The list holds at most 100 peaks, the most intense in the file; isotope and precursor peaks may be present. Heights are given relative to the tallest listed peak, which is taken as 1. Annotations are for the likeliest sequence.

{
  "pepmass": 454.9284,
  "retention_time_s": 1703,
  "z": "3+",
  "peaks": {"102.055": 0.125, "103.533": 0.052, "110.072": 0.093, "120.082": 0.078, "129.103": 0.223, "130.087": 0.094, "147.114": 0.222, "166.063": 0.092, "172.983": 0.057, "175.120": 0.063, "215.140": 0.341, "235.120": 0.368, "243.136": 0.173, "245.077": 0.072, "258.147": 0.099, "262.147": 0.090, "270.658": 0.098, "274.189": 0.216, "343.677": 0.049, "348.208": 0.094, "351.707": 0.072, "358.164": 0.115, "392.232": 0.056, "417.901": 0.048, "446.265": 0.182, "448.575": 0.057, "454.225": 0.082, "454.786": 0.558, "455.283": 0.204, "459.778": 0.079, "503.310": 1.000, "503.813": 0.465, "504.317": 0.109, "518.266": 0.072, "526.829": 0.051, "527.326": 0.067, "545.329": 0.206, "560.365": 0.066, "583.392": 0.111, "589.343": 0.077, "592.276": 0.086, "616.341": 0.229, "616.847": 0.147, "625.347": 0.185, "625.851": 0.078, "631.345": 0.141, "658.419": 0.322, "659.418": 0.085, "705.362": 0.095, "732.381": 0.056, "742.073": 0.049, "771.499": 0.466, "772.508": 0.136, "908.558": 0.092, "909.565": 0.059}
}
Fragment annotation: 147.114 is y1; 446.265 is y4; 545.329 is y5; 658.419 is y6; 771.499 is y7; 908.558 is y8; 503.310 is y9^2+; 625.347 is y11^2+; 243.136 is b2; 358.164 is b3; 592.276 is b5; 705.362 is b6; 129.103 is y1-H2O; 130.087 is y1-NH3; 258.147 is y2-H2O; 527.326 is y5-H2O; 616.341 is y11-H2O^2+; 215.140 is a2; 235.120 is internal PH; 245.077 is internal ED; 348.208 is internal PHL; 102.055 is Imm-E; 110.072 is Imm-H; 503.813 is y9^2+ M+1; 504.317 is y9^2+ M+2; 616.847 is y11-H2O^2+ M+1; 625.851 is y11^2+ M+1; 659.418 is y6 M+1; 772.508 is y7 M+1; 909.565 is y8 M+1
Best hit: LEDPHLLVGLEK
Certainty: almost certain, 99%
Mods: none
Error: +5.8 ppm
Share of listed intensity explained: 70%
Source protein: Selenide, water dikinase (selD, A0A1M6A934)
Location: 16-27
Precursor neutral mass: 1361.763 Da
Residues the ladder does not order: G9-E11

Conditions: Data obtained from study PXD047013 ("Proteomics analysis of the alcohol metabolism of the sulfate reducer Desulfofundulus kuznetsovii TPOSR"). In terms of species, the sample is from Desulfofundulus sp. TPOSR. Sample conditions: strain: TPOSR (DSM 110707); genome: GCF_011393055.1; material: cells; treatment: lactate (20 mM) as electron donor; time: mid-exponential phase. Enzyme: trypsin. How were the spectra acquired? On Orbitrap Exploris 480, using HCD.